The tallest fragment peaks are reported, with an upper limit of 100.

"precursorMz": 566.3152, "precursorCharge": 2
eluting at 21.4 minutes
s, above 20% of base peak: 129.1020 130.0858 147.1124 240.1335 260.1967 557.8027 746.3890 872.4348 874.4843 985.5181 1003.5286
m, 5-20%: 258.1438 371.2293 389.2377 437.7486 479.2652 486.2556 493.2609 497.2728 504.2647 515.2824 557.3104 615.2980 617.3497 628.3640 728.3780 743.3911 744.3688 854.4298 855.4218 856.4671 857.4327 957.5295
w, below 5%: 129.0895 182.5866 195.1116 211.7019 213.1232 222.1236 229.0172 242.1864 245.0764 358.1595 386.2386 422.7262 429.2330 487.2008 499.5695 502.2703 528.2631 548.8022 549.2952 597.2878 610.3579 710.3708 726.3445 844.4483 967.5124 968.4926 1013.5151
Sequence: KEKELDELK, probability 99%
Backbone bonds with an ion: 8 of 8
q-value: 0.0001
Protein match: Sodium/potassium-transporting ATPase subunit alpha-2 (ATP1A2, P50993)
Residues: 26-34
Organism: Homo sapiens
Fragment ions: y1-18 129.1020; y1-17 130.0858; y1 147.1124; b2-18 240.1335; y2-18 242.1864; DE internal 245.0764; b2 258.1438; y2 260.1967; ELD internal 358.1595; y3-18 371.2293; b3 386.2386; y3 389.2377; y7-17(2+) 429.2330; y7(2+) 437.7486; y4-18 486.2556; ELDE internal 487.2008; b8(2+) 493.2609; b4-18 497.2728; y8(2+) 502.2703; y4 504.2647; b4 515.2824; precursor-18(2+) 557.3104; precursor-17(2+) 557.8027; b5-18 610.3579; y5 617.3497; b5 628.3640; y6-18 728.3780; b6 743.3911; y6 746.3890; b7-18 854.4298; y7-18 856.4671; b7 872.4348; y7 874.4843; b8-18 967.5124; b8-17 968.4926; b8 985.5181; y8 1003.5286

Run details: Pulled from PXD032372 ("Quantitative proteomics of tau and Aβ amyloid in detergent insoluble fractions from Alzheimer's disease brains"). In terms of species, the sample is from Homo sapiens. Conditions of this sample: material: frontal cortex; clinical group: Alzheimer's disease. The proteins were cleaved with Lys-N. Fragment spectra were generated by HCD and measured on Orbitrap Eclipse.